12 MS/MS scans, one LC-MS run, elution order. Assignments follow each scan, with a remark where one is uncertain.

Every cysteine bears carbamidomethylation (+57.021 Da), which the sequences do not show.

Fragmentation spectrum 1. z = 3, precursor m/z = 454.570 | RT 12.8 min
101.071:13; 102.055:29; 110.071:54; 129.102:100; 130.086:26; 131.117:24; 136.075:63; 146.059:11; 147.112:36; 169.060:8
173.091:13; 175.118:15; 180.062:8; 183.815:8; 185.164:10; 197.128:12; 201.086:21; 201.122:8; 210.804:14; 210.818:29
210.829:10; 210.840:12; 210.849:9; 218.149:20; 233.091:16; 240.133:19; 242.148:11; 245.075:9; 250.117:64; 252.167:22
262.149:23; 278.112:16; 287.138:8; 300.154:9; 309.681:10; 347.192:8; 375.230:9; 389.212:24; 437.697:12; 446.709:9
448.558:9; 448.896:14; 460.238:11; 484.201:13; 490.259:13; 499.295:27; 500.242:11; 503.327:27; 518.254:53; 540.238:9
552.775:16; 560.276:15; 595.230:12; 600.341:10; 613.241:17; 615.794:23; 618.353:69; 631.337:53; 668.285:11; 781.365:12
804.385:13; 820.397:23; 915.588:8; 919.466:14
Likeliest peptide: LQAEVTEKDEAK picked at isotope +1
Confidence in the match: 0.99
Lower-ranked matches: none in contention
Monoisotopic mass: 1359.6882 Da
Labelled peaks: 147.112: y1; 218.149: y2; 347.192: y3; 820.397: y7; 919.466: y8; 460.238: y8++; 560.276: y10++; 242.148: b2; 129.102: y1-H2O; 130.086: y1-NH3; 201.122: y2-NH3; 615.794: y11-NH3++; 448.558: p-NH3+++; 101.071: imm(Q); 102.055: imm(E); 448.896: p-NH3+++ iso1

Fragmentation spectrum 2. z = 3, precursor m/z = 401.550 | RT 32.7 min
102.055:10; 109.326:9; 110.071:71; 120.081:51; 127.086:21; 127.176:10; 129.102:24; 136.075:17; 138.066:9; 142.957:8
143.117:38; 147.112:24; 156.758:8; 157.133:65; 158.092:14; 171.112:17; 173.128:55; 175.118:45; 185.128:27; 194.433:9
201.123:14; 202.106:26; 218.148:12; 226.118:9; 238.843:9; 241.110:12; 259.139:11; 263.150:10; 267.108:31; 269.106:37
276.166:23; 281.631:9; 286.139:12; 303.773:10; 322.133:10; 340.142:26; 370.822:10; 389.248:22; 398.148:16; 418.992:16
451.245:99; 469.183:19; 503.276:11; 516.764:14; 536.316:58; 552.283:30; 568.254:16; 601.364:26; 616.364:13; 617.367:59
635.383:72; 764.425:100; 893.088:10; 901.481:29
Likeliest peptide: VAMHEVFLTR
Confidence in the match: 0.99
Lower-ranked matches: none in contention
Monoisotopic mass: 1201.6278 Da
Termini: one end was not made by the enzyme
Labelled peaks: 175.118: y1; 276.166: y2; 389.248: y3; 536.316: y4; 635.383: y5; 764.425: y6; 901.481: y7; 451.245: y7++; 516.764: y8++; 552.283: y9++; 171.112: b2; 568.254: b5; 158.092: y1-NH3; 259.139: y2-NH3; 617.367: y5-H2O; 143.117: a2; 241.110: internal MH-CO; 267.108: internal HE; 269.106: internal MH; 340.142: internal AMH; 398.148: internal MHE; 469.183: internal AMHE; 102.055: imm(E); 110.071: imm(H); 120.081: imm(F)

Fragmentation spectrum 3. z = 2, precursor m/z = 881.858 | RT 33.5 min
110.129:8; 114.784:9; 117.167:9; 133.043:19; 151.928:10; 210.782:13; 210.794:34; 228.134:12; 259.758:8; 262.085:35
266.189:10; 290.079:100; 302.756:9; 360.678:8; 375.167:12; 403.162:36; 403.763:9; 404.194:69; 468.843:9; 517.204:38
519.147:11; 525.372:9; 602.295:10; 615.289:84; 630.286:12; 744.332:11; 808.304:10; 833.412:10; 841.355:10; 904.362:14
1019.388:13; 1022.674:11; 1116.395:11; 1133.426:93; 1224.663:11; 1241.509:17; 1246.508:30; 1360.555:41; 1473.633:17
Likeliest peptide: CEININDCEPNPCK
Confidence in the match: 0.90
Lower-ranked matches: none in contention
Monoisotopic mass: 1761.7120 Da
Termini: one end was not made by the enzyme
Labelled peaks: 404.194: y3; 615.289: y5; 904.362: y7; 1133.426: y9; 1246.508: y10; 1360.555: y11; 1473.633: y12; 290.079: b2; 403.162: b3; 517.204: b4; 630.286: b5; 744.332: b6; 1019.388: b8; 1116.395: y9-NH3; 133.043: a1; 262.085: a2; 375.167: a3; 602.295: a5; 228.134: internal IN; 519.147: internal NDCE

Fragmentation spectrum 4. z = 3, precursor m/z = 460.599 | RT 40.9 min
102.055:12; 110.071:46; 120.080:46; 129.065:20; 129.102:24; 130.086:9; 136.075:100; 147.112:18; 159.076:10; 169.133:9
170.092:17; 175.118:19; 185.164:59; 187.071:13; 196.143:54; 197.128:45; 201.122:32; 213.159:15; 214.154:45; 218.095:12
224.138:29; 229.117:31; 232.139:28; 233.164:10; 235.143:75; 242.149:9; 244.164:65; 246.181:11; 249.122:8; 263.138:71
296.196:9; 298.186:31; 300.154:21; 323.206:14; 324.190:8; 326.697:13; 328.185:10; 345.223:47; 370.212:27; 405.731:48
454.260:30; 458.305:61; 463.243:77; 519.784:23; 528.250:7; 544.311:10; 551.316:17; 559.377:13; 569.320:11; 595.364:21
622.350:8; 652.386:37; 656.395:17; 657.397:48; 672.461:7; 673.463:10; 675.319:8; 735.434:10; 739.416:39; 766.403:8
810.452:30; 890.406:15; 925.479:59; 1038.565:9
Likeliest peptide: QIVIDASGHLLGR picked at isotope +1
Confidence in the match: 0.99
Lower-ranked matches: none in contention
Monoisotopic mass: 1377.7728 Da
Labelled peaks: 175.118: y1; 232.139: y2; 345.223: y3; 458.305: y4; 595.364: y5; 298.186: y5++; 652.386: y6; 326.697: y6++; 739.416: y7; 370.212: y7++; 810.452: y8; 405.731: y8++; 925.479: y9; 463.243: y9++; 1038.565: y10; 519.784: y10++; 242.149: b2; 224.138: b2-H2O; 323.206: b3-H2O; 324.190: b3-NH3; 551.316: b5-H2O; 622.350: b6-H2O; 766.403: b8-H2O; 214.154: a2; 454.260: p-H2O+++; 159.076: internal AS; 185.164: internal IV-CO; 187.071: internal DA; 201.122: internal ID-CO; 213.159: internal IV; 229.117: internal ID; 300.154: internal IDA; 328.185: internal VID; 110.071: imm(H)

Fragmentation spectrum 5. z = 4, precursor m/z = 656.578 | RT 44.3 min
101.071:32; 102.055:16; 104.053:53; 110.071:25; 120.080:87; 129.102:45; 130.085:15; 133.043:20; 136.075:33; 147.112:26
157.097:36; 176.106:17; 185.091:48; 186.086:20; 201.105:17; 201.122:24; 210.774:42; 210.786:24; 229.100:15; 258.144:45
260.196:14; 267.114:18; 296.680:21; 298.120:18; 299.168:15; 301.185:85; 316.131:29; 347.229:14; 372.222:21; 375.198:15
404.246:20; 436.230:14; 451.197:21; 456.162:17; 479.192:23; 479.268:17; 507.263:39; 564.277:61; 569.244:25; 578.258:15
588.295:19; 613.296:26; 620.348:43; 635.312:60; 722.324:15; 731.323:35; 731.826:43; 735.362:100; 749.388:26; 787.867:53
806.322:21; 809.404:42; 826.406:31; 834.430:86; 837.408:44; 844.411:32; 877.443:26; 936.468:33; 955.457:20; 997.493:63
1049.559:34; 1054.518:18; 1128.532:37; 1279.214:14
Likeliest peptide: ANIYALEQEGCTHVVVTTACGSLK picked at isotope +2
Confidence in the match: 0.90
Lower-ranked matches: none in contention
Monoisotopic mass: 2620.2625 Da
Labelled peaks: 147.112: y1; 260.196: y2; 347.229: y3; 404.246: y4; 564.277: y5; 635.312: y6; 837.408: y8; 936.468: y9; 186.086: b2; 299.168: b3; 129.102: y1-H2O; 130.085: y1-NH3; 101.071: imm(Q); 102.055: imm(E); 110.071: imm(H); 133.043: imm(C(cam)); 136.075: imm(Y)

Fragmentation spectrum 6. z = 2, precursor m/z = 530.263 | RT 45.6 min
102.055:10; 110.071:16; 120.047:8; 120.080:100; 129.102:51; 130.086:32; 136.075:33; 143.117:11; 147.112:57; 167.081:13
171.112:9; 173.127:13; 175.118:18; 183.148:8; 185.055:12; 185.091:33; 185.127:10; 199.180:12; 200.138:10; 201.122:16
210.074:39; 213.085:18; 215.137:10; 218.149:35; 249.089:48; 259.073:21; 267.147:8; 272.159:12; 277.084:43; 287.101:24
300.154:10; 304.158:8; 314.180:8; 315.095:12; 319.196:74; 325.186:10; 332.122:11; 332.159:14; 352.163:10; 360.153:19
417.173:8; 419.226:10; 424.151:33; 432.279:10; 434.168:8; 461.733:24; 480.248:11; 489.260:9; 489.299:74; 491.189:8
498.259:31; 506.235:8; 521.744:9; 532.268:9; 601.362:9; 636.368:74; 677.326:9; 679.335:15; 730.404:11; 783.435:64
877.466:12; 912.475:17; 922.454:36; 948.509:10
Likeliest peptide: M[Oxidation]EFFGITAK
Confidence in the match: 0.99
Lower-ranked matches: none in contention
Monoisotopic mass: 1058.5107 Da
Termini: one end was not made by the enzyme
Labelled peaks: 147.112: y1; 218.149: y2; 319.196: y3; 432.279: y4; 489.299: y5; 636.368: y6; 783.435: y7; 912.475: y8; 277.084: b2; 424.151: b3; 129.102: y1-H2O; 130.086: y1-NH3; 200.138: y2-H2O; 201.122: y2-NH3; 213.085: b2-CH4SO; 259.073: b2-H2O; 360.153: b3-CH4SO; 677.326: b6-CH4SO; 120.047: a1; 249.089: a2; 498.259: p-CH4SO++; 521.744: p-NH3++; 143.117: internal GI-CO; 171.112: internal GI; 215.137: internal IT; 272.159: internal GIT; 352.163: internal FFG; 419.226: internal FGIT; 102.055: imm(E); 120.080: imm(F)

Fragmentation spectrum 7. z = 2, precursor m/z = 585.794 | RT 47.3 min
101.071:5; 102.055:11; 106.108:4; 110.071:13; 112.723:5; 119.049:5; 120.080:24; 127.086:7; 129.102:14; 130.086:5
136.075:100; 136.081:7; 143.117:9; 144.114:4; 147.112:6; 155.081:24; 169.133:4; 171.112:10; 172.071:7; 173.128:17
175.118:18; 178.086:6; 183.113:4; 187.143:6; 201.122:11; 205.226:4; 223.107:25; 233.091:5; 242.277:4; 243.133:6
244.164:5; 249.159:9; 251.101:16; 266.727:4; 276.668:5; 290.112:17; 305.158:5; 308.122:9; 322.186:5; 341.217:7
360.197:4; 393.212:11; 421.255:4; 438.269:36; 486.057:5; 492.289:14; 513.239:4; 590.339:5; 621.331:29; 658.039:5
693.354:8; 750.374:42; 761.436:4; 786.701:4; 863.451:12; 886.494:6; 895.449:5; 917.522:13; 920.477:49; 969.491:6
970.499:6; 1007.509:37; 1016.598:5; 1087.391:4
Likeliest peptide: YSGLEEAVFR
Confidence in the match: 0.99
Lower-ranked matches: none in contention
Monoisotopic mass: 1169.5717 Da
Termini: one end was not made by the enzyme
Labelled peaks: 175.118: y1; 322.186: y2; 421.255: y3; 492.289: y4; 621.331: y5; 750.374: y6; 863.451: y7; 920.477: y8; 1007.509: y9; 251.101: b2; 308.122: b3; 305.158: y2-NH3; 233.091: b2-H2O; 290.112: b3-H2O; 223.107: a2; 143.117: internal GL-CO; 171.112: internal GL; 243.133: internal LE; 102.055: imm(E); 120.080: imm(F); 136.075: imm(Y)

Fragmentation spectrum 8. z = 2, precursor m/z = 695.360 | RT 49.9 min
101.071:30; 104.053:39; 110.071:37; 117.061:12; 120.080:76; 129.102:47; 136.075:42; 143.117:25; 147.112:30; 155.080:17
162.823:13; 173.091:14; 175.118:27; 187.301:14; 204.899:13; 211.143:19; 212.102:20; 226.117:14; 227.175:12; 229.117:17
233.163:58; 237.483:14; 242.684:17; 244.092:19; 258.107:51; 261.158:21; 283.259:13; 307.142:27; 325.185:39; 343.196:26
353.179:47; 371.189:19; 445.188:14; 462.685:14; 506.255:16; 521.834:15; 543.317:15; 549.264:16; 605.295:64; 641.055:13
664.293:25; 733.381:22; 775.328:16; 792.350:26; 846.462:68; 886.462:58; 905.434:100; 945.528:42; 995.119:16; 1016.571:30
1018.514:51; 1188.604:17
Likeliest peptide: EAGLILQDELCK picked at isotope +1
Confidence in the match: 0.99
Lower-ranked matches: none in contention
Monoisotopic mass: 1387.7017 Da
Labelled peaks: 147.112: y1; 307.142: y2; 549.264: y4; 664.293: y5; 792.350: y6; 905.434: y7; 1018.514: y8; 258.107: b3; 371.189: b4; 129.102: y1-H2O; 775.328: y6-NH3; 353.179: b4-H2O; 173.091: a2; 343.196: a4; 101.071: imm(Q)

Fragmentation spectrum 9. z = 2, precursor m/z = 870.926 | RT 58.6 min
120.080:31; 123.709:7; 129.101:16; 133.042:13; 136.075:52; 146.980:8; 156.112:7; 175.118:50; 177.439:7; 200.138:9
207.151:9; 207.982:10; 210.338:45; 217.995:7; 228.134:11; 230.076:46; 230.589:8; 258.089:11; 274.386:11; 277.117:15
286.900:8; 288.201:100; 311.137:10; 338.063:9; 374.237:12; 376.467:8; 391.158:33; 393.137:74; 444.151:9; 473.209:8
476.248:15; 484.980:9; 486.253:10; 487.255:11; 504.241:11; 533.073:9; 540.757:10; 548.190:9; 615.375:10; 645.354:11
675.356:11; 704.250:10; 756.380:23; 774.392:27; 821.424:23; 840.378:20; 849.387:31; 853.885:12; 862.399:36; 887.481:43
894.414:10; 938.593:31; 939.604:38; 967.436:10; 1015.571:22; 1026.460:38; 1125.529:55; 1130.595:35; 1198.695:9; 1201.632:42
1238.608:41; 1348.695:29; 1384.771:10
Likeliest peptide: NDYFADK[Methyl]VEELDLR
Confidence in the match: 0.40
Lower-ranked matches: NDYFADKVE[Methyl]ELDLR 0.15; another sequence or form 0.45
Same sequence; the site is what is uncertain.
Labelled peaks under the best match: 175.118: y1; 288.201: y2; 645.354: y5; 774.392: y6; 1015.571: y8; 1130.595: y9; 1201.632: y10; 1348.695: y11; 756.380: y12++; 230.076: b2; 393.137: b3; 967.436: b8; 862.399: p-NH3++; 311.137: internal YF; 476.248: internal FADK[Methyl]; 486.253: internal DK[Methyl]VE; 120.080: imm(F); 136.075: imm(Y)

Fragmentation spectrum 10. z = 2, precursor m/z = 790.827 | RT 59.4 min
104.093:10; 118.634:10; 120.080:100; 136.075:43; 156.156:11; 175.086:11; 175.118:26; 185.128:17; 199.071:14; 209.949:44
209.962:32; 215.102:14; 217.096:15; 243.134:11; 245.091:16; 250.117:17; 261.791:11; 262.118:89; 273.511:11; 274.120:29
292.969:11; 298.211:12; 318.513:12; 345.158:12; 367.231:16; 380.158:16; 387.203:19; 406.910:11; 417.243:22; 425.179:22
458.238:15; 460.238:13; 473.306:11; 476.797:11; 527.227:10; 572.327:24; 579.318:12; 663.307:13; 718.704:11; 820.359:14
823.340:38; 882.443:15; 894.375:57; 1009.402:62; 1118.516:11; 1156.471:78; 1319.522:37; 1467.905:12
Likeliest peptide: FNYFDACMDIER
Confidence in the match: 0.99
Lower-ranked matches: none in contention
Monoisotopic mass: 1579.6436 Da
Termini: one end was not made by the enzyme
Labelled peaks: 175.118: y1; 417.243: y3; 663.307: y5; 823.340: y6; 894.375: y7; 1009.402: y8; 1156.471: y9; 1319.522: y10; 262.118: b2; 425.179: b3; 245.091: b2-NH3; 243.134: internal IE; 120.080: imm(F); 136.075: imm(Y)

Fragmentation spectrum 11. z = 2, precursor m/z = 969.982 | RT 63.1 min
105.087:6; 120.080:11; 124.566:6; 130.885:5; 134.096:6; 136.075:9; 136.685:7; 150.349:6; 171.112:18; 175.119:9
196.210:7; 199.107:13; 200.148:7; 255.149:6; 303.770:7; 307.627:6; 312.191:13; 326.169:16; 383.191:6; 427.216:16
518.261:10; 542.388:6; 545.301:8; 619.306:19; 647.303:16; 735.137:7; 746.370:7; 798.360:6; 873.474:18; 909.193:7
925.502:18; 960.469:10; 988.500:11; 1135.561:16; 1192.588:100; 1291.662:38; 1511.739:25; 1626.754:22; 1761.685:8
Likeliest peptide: TPLDGYVGFDTVQEQIR picked at isotope +1
Confidence in the match: 0.99
Lower-ranked matches: none in contention
Monoisotopic mass: 1936.9531 Da
Labelled peaks: 175.119: y1; 545.301: y4; 873.474: y7; 988.500: y8; 1135.561: y9; 1192.588: y10; 1291.662: y11; 1511.739: y13; 1626.754: y14; 199.107: b2; 312.191: b3; 427.216: b4; 647.303: b6; 746.370: b7; 171.112: a2; 619.306: a6; 960.469: p-H2O++; 326.169: internal PLD; 383.191: internal PLDG; 120.080: imm(F); 136.075: imm(Y)

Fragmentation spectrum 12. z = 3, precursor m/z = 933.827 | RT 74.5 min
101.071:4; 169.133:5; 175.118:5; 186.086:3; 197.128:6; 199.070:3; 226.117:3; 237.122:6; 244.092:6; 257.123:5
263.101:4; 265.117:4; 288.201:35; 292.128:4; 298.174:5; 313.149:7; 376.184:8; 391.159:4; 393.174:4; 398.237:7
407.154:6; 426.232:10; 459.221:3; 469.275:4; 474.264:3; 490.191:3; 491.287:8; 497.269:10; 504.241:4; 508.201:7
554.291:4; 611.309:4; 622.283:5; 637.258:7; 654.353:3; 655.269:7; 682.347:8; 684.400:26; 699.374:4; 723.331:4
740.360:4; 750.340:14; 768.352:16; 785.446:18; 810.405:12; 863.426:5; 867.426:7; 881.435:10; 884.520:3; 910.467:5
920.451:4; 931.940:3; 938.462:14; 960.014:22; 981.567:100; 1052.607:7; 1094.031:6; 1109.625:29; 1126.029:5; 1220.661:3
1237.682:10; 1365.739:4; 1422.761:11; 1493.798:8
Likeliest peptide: TYQDFLIPTGGIAGGAQGAPVTPIADIR
Confidence in the match: 0.75
Lower-ranked matches: another sequence or form 0.25
Labelled peaks: 175.118: y1; 288.201: y2; 474.264: y4; 684.400: y6; 785.446: y7; 884.520: y8; 981.567: y9; 491.287: y9++; 1052.607: y10; 1109.625: y11; 1237.682: y12; 1365.739: y14; 1422.761: y15; 1493.798: y16; 960.014: y21++; 265.117: b2; 393.174: b3; 508.201: b4; 655.269: b5; 768.352: b6; 881.435: b7; 1220.661: y12-NH3; 490.191: b4-H2O; 637.258: b5-H2O; 750.340: b6-H2O; 863.426: b7-H2O; 237.122: a2; 740.360: a6; 169.133: internal PV-CO; 186.086: internal QG; 197.128: internal PV; 226.117: internal GAP; 244.092: internal QD; 257.123: internal GAQ; 263.101: internal DF; 292.128: internal YQ; 298.174: internal PVT; 313.149: internal PTGG; 376.184: internal DFL; 391.159: internal QDF; 407.154: internal YQD; 426.232: internal PTGGI; 497.269: internal PTGGIA; 504.241: internal QDFL; 101.071: imm(Q)

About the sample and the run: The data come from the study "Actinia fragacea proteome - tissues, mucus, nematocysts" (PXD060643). Sampled organism(s): Actinia fragacea. Recorded for this sample: extract: SDT buffer protein extract, trypsin digest. Digestion: trypsin. Instrument for these spectra: Q Exactive HF.